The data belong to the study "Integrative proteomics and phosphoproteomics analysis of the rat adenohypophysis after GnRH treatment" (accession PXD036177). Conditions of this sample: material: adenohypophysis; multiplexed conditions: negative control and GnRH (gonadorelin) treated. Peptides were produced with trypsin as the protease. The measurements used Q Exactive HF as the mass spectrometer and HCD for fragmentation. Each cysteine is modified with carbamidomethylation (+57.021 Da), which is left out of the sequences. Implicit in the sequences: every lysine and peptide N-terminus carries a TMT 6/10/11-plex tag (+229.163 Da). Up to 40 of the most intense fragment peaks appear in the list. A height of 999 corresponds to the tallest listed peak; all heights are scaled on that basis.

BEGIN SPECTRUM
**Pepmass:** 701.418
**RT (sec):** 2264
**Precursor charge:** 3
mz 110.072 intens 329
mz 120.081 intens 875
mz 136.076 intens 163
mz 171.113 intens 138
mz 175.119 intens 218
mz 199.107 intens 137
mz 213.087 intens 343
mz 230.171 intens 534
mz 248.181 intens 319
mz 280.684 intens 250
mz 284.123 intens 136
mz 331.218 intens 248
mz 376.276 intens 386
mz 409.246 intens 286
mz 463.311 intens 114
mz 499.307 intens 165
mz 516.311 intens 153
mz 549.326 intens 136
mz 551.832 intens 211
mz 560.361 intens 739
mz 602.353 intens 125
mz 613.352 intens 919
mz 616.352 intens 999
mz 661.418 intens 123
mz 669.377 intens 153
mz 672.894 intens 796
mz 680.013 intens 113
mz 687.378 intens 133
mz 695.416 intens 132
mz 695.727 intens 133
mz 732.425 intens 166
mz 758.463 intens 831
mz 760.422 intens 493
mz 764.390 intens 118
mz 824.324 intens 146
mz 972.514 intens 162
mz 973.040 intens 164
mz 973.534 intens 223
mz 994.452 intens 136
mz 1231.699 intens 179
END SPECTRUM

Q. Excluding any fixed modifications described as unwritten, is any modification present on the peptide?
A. No, nothing to report.

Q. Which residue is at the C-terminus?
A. Lysine (K).

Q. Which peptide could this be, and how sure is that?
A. DKDITAELPTPSK - 99%

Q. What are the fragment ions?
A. 376.28 y_1, 463.31 y_2, 560.36 y_3, 280.68 y_3^2, 661.42 y_4, 758.46 y_5, 409.25 b_3^2, 516.31 b_5^2, 551.83 b_6^2, 1231.70 b_7, 616.35 b_7^2, 672.89 b_8^2, 695.42 parent-18^3, 171.11 int PT-28, 199.11 int PT, 230.17 tag ion

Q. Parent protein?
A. Aftiphilin (Aftph, A0A8I5ZX25), residues 89 to 101 (other genes whose proteins hold it: 1).